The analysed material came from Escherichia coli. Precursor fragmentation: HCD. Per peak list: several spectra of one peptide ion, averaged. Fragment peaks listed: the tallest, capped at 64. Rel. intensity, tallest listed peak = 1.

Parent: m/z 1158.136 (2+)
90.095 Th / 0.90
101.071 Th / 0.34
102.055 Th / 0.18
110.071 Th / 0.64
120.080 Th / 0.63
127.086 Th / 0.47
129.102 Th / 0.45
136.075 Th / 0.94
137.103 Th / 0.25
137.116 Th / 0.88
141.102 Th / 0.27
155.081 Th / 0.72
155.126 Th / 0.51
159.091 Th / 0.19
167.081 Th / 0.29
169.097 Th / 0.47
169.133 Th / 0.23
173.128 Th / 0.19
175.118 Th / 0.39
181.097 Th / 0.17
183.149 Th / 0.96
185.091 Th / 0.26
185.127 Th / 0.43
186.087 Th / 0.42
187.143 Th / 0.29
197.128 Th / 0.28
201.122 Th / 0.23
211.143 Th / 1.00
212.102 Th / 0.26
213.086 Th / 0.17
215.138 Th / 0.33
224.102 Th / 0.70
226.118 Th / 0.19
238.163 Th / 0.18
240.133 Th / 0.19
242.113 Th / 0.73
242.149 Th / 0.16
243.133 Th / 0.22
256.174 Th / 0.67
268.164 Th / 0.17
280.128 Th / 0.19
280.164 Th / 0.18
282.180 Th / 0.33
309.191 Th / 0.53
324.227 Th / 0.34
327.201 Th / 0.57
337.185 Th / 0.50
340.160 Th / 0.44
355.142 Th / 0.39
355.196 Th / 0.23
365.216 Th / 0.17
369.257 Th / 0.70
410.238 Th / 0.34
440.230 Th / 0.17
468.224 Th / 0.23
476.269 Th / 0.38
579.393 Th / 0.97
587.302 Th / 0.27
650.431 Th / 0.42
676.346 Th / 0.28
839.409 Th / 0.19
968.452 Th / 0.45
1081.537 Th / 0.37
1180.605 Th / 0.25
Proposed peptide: GPSIMPGGQK(+8)EAYELVAPILTK(+8) - 90%
Modifications: a heavy SILAC label on K10 and a heavy SILAC label on K22
Elemental formula: C92[13C]12H171N21[15N]4O31S
Matched intensity: 46%
Backbone bonds with an ion: 8 of 21
Species: Escherichia coli
Stretches of unproven order: G1-P2, M5-V16, P18-I19
Annotated peaks:
155.126 → y1
256.174 → y2
369.257 → y3
579.393 → y5
650.431 → y6
155.081 → b2
242.113 → b3
355.196 → b4
137.116 → y1-H2O
238.163 → y2-H2O
224.102 → b3-H2O
337.185 → b4-H2O
468.224 → b5-H2O
127.086 → a2
327.201 → a4
212.102 → internal PGG
268.164 → internal VAP
282.180 → internal API
324.227 → internal PIL
340.160 → internal PGGQ
476.269 → internal PGGQK(+8)
101.071 → Imm-Q
102.055 → Imm-E
136.075 → Imm-Y